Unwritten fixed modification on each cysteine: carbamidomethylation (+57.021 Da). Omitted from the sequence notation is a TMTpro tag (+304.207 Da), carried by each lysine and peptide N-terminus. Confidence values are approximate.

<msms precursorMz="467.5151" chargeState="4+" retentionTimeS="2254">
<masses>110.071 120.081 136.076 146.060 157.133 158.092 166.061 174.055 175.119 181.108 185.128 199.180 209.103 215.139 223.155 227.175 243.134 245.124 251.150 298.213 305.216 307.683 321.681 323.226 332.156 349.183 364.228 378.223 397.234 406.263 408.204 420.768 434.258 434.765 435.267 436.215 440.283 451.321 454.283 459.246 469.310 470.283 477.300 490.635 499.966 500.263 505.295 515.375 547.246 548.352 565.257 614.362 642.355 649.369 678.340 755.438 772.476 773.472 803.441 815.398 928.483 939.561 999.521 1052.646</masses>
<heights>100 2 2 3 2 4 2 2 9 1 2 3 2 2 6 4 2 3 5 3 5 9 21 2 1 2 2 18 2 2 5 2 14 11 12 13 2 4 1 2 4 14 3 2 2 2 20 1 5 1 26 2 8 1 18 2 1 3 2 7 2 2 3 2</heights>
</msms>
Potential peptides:
  EAHLLALHIESSSR: 99%
PTMs: only the fixed ones; Elemental formula: C75[13C]7H136N22[15N]2O25; Protein: G2 and S phase-expressed protein 1 (GTSE1, Q9NYZ3); Protein's organism: Homo sapiens; Neutral mass: 1866.031 Da; Residues whose order the peaks leave open: none
Assignments: imm H (110.071) | int(LA-CO) (157.133) | y1-NH3 (158.092) | y1 (175.119) | int(AH-CO) (181.108) | int(LA) (185.128) | int(LL-CO) (199.180) | int(AH) (209.103) | int(IE-CO) (215.139) | int(HL-CO) (223.155) | int(LL) (227.175) | int(IE) (243.134) | y2-NH3 (245.124) | int(HL) (251.150) | int(LLA) (298.213) | intact tag (305.216) | b3++ (321.681) | y3-NH3 (332.156) | y3 (349.183) | b4++ (378.223) | b8+++ (397.234) | a1 (406.263) | y7++ (408.204) | b1 (434.258) | b5++ (434.765) | b5++ iso1 (435.267) | y4 (436.215) | b6++ (470.283) | a2 (477.300) | y9++ (500.263) | b2 (505.295) | y5-H2O (547.246) | y5 (565.257) | a3 (614.362) | b3 (642.355) | y6 (678.340) | b4 (755.438) | b12++ (803.441) | y7 (815.398) | y8 (928.483) | b6 (939.561) | y9 (999.521) | b7 (1052.646)

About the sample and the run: Source organism: Homo sapiens. Recorded for this sample: material: cells. Digestion was done with trypsin. Ion dissociation was performed by HCD.